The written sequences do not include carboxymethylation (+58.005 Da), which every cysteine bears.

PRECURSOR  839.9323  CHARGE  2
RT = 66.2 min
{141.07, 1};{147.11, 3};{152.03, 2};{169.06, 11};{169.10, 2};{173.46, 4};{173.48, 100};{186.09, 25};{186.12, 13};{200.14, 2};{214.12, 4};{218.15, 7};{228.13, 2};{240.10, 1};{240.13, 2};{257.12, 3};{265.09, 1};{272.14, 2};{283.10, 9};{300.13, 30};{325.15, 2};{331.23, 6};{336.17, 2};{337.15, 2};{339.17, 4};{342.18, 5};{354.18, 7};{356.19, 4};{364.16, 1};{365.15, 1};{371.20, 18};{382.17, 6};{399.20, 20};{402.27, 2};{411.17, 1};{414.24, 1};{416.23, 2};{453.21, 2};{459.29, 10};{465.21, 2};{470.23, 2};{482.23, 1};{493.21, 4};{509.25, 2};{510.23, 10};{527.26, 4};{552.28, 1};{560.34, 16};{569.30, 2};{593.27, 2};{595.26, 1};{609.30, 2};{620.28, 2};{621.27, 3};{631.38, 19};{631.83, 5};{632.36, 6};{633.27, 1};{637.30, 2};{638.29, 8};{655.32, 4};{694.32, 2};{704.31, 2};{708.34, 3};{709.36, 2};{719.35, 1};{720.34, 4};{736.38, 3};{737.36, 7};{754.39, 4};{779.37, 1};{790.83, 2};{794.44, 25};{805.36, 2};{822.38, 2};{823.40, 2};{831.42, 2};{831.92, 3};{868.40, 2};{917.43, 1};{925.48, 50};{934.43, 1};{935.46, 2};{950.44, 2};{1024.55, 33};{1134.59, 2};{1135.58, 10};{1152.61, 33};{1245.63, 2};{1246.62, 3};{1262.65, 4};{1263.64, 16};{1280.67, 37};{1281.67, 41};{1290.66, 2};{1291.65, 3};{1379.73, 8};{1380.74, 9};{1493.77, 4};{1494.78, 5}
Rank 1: GQNVQQVMYATGALAK
Chance of being right: 0.99
Runners-up: n/a
Molecular formula: C72H119N21O23S; Precursor error: -0.5 ppm; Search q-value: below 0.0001; Neutral mass: 1677.850 Da
Explained peaks: 147.11 -> y_1+, 169.06 -> b_2-NH3+, 186.09 -> b_2+, 186.12 -> internal-NV-CO, 200.14 -> y_2-H2O+, 214.12 -> internal-NV, 218.15 -> y_2+, 228.13 -> internal-VQ, 257.12 -> internal-QQ, 272.14 -> a_3+, 283.10 -> b_3-NH3+, 300.13 -> b_3+, 331.23 -> y_3+, 342.18 -> internal-QNV, 356.19 -> internal-VQQ, 371.20 -> a_4+, 382.17 -> b_4-NH3+, 399.20 -> b_4+, 402.27 -> y_4+, 459.29 -> y_5+, 509.25 -> b_5-H2O+, 510.23 -> b_5-NH3+, 527.26 -> b_5+, 560.34 -> y_6+, 631.38 -> y_7+, 631.83 -> y_12-H2O++, 637.30 -> b_6-H2O+, 638.29 -> b_6-NH3+, 655.32 -> b_6+, 736.38 -> b_7-H2O+, 737.36 -> b_7-NH3+, 754.39 -> b_7+, 794.44 -> y_8+, 831.42 -> precursor-NH3++, 831.92 -> precursor-NH3++ 13C, 868.40 -> b_8-NH3+, 925.48 -> y_9+, 1024.55 -> y_10+, 1134.59 -> y_11-H2O+, 1135.58 -> y_11-NH3+, 1152.61 -> y_11+, 1262.65 -> y_12-H2O+, 1263.64 -> y_12-NH3+, 1280.67 -> y_12+, 1281.67 -> y_12+ 13C, 1379.73 -> y_13+, 1380.74 -> y_13+ 13C, 1493.77 -> y_14+, 1494.78 -> y_14+ 13C

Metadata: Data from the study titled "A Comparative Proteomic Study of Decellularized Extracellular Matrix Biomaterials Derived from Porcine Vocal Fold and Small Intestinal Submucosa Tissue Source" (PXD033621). The sample was obtained from Sus scrofa. The sample: material: vocal fold; treatment: decellularized. enzyme=trypsin. The peptides were measured on Orbitrap Fusion.